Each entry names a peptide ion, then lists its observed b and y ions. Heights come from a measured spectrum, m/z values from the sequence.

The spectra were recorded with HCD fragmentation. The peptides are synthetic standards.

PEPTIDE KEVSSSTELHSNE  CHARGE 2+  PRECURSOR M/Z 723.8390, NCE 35
148.060 : 123 (y1)
258.145 : 281 (b2)
262.103 : 123 (y2)
349.135 : 140 (y3)
357.213 : 544 (b3)
444.245 : 140 (b4)
486.194 : 999 (y4)
549.775 : 403 (b10²⁺)
593.291 : 368 (b11²⁺)
599.278 : 298 (y5)
618.309 : 70 (b6)
650.312 : 210 (b12²⁺)
728.321 : 140 (y6)
829.369 : 263 (y7)
848.400 : 333 (b8)
916.401 : 175 (y8)
961.484 : 614 (b9)
1003.433 : 298 (y9)
1090.465 : 561 (y10)
1098.543 : 228 (b10)
1189.533 : 456 (y11)
1318.576 : 140 (y12)

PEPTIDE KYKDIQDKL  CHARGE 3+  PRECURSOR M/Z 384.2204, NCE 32
132.102 : 916 (y1)
260.197 : 999 (y2)
292.166 : 999 (b2)
375.224 : 583 (y3)
430.248 : 333 (y7²⁺)
503.282 : 999 (y4)
511.779 : 333 (y8²⁺)
535.287 : 250 (b4)
616.366 : 333 (y5)
731.393 : 832 (y6)
859.488 : 250 (y7)
891.457 : 250 (b7)

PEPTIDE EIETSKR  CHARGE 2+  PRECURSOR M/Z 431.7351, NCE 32
175.119 : 380 (y1)
243.134 : 90 (b2)
246.150 : 80 (y4²⁺)
303.214 : 60 (y2)
310.672 : 70 (y5²⁺)
367.214 : 80 (y6²⁺)
390.246 : 250 (y3)
491.294 : 589 (y4)
620.336 : 999 (y5)
733.420 : 40 (y6)

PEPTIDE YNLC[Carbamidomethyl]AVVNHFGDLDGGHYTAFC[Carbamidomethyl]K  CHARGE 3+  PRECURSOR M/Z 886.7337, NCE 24
147.113 : 30 (y1)
278.114 : 799 (b2)
307.143 : 100 (y2)
391.198 : 270 (b3)
454.212 : 60 (y3)
463.713 : 60 (y7²⁺)
492.224 : 20 (y8²⁺)
520.735 : 300 (y9²⁺)
525.249 : 40 (y4)
551.228 : 90 (b4)
578.248 : 60 (y10²⁺)
622.265 : 90 (b5)
626.297 : 90 (y5)
634.790 : 160 (y11²⁺)
692.304 : 30 (y12²⁺)
695.814 : 40 (b12²⁺)
720.814 : 90 (y13²⁺)
721.334 : 110 (b6)
789.360 : 110 (y6)
794.348 : 649 (y14²⁺)
809.870 : 20 (b14²⁺)
820.402 : 50 (b7)
862.878 : 200 (y15²⁺)
919.899 : 420 (y16²⁺)
926.419 : 40 (y7)
935.420 : 100 (b17²⁺)
969.434 : 639 (y17²⁺)
983.440 : 20 (y8)
1016.952 : 50 (b18²⁺)
1018.968 : 420 (y18²⁺)
1040.462 : 140 (y9)
1054.486 : 669 (y19²⁺)
1067.476 : 30 (b19²⁺)
1071.504 : 40 (b9)
1102.995 : 50 (b20²⁺)
1134.502 : 999 (y20²⁺)
1155.489 : 80 (y10)
1176.529 : 100 (b21²⁺)
1191.044 : 639 (y21²⁺)
1218.572 : 20 (b10)
1248.065 : 50 (y22²⁺)
1256.544 : 40 (b22²⁺)
1268.573 : 50 (y11)
1383.600 : 20 (y12)
1390.621 : 50 (b12)
1440.621 : 60 (y13)
1587.690 : 30 (y14)
1618.732 : 70 (b14)

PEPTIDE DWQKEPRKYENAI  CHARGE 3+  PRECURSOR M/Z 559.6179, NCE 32
132.102 : 929 (y1)
159.095 : 150 (imm(W))
203.139 : 410 (y2)
302.114 : 829 (b2)
317.182 : 50 (y3)
430.172 : 220 (b3)
470.735 : 30 (b7²⁺)
495.772 : 999 (y8²⁺)
558.267 : 100 (b4)
560.293 : 370 (y9²⁺)
616.315 : 130 (b9²⁺)
624.341 : 480 (y10²⁺)
680.836 : 599 (b10²⁺)
687.310 : 619 (b5)
688.370 : 480 (y11²⁺)
737.383 : 30 (y6)
737.857 : 599 (b11²⁺)
773.376 : 829 (b12²⁺)
781.410 : 30 (y12²⁺)
990.537 : 110 (y8)
1119.579 : 40 (y9)

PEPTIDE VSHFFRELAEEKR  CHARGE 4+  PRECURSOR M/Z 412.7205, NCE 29
152.111 : 20 (y2²⁺)
175.119 : 190 (y1)
187.108 : 70 (b2)
216.632 : 140 (y3²⁺)
303.214 : 240 (y2)
316.672 : 30 (y5²⁺)
324.167 : 30 (b3)
373.214 : 10 (y6²⁺)
393.216 : 50 (y9³⁺)
432.257 : 90 (y3)
442.238 : 210 (y10³⁺)
452.227 : 50 (b7²⁺)
487.925 : 899 (y11³⁺)
508.769 : 60 (b8²⁺)
516.935 : 999 (y12³⁺)
544.288 : 60 (b9²⁺)
561.299 : 60 (y4)
589.320 : 200 (y9²⁺)
608.809 : 30 (b10²⁺)
632.336 : 60 (y5)
662.854 : 629 (y10²⁺)

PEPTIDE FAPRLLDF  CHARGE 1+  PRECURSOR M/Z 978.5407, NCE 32
219.113 : 20 (b2)
472.267 : 160 (b4)
585.351 : 60 (b5)
698.435 : 100 (b6)
760.435 : 120 (y6)
813.462 : 999 (b7)
831.472 : 719 (y7)

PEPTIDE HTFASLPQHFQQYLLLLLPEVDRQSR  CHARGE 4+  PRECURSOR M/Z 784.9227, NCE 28
175.119 : 67 (y1)
239.114 : 999 (b2)
273.659 : 400 (y4²⁺)
380.707 : 67 (y6²⁺)
386.182 : 67 (b3)
457.219 : 100 (b4)
493.754 : 100 (y8²⁺)
510.257 : 233 (b9²⁺)
544.251 : 33 (b5)
546.311 : 67 (y4)
550.296 : 67 (y9²⁺)
583.791 : 133 (b10²⁺)
606.838 : 100 (y10²⁺)
647.820 : 100 (b11²⁺)
657.336 : 166 (b6)
663.380 : 133 (y11²⁺)
711.849 : 67 (b12²⁺)
719.922 : 200 (y12²⁺)
752.415 : 266 (y18³⁺)
793.381 : 100 (b13²⁺)
827.452 : 500 (y20³⁺)
849.923 : 67 (b14²⁺)
857.996 : 233 (y14²⁺)
865.146 : 67 (y21³⁺)
882.447 : 133 (b8)
894.157 : 100 (y22³⁺)
906.465 : 67 (b15²⁺)
917.836 : 133 (y23³⁺)
922.025 : 200 (y15²⁺)
966.859 : 433 (y24³⁺)
986.055 : 333 (y16²⁺)
1000.542 : 200 (y25³⁺)
1059.589 : 366 (y17²⁺)
1128.118 : 100 (y18²⁺)
1240.674 : 200 (y20²⁺)

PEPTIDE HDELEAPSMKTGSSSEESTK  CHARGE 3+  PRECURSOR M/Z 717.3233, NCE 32
147.113 : 140 (y1)
248.160 : 120 (y2)
253.093 : 519 (b2)
335.193 : 200 (y3)
382.136 : 190 (b3)
440.196 : 30 (b8²⁺)
464.235 : 120 (y4)
495.220 : 190 (b4)
570.773 : 200 (y11²⁺)
593.278 : 50 (y5)
620.287 : 170 (b11²⁺)
624.262 : 370 (b5)
636.293 : 60 (y12²⁺)
679.809 : 40 (y13²⁺)
680.310 : 100 (y6)
695.299 : 879 (b6)
728.335 : 350 (y14²⁺)
763.854 : 270 (y15²⁺)
767.342 : 100 (y7)
792.352 : 40 (b7)
828.375 : 90 (y16²⁺)
843.867 : 50 (b16²⁺)
854.374 : 170 (y8)
879.384 : 250 (b8)
884.917 : 100 (y17²⁺)
908.389 : 30 (b17²⁺)
911.395 : 629 (y9)
949.438 : 190 (y18²⁺)
1006.952 : 230 (y19²⁺)
1010.425 : 280 (b9)
1012.443 : 999 (y10)
1138.520 : 60 (b10)
1140.538 : 240 (y11)
1271.578 : 30 (y12)
1358.610 : 60 (y13)
1455.663 : 150 (y14)
1526.700 : 30 (y15)

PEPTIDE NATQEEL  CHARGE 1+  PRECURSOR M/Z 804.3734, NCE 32
132.102 : 189 (y1)
186.087 : 999 (b2)
261.145 : 222 (y2)
287.135 : 444 (b3)
415.194 : 255 (b4)
518.246 : 211 (y4)
544.236 : 500 (b5)

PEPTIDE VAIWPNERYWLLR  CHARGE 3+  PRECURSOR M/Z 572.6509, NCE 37
171.113 : 250 (b2)
175.119 : 350 (y1)
284.197 : 40 (b3)
288.203 : 40 (y2)
401.287 : 40 (y3)
453.769 : 90 (y6²⁺)
470.276 : 10 (b4)
518.290 : 40 (y7²⁺)
575.312 : 50 (y8²⁺)
587.366 : 40 (y4)
623.838 : 999 (y9²⁺)
716.878 : 549 (y10²⁺)
750.430 : 80 (y5)
773.420 : 380 (y11²⁺)
808.938 : 270 (y12²⁺)
1246.669 : 20 (y9)